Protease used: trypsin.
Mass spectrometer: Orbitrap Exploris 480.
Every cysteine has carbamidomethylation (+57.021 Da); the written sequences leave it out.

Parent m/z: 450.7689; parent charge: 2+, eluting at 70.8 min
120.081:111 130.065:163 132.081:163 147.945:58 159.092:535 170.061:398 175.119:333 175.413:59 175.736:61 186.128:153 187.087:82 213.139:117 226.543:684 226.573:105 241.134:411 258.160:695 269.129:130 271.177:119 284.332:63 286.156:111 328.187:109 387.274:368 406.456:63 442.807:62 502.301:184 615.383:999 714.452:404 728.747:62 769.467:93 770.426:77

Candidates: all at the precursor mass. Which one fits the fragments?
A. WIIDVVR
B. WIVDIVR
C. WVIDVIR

C. Matches (b and y ions) = 2 for A, 4 for B and 6 for C.

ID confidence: very strong, 99%
Marked peaks: 159.092 immonium W | 175.119 y1 | 258.160 a2 | 271.177 y2-NH3 | 286.156 b2 | 328.187 VID internal | 387.274 y3 | 502.301 y4 | 615.383 y5 | 714.452 y6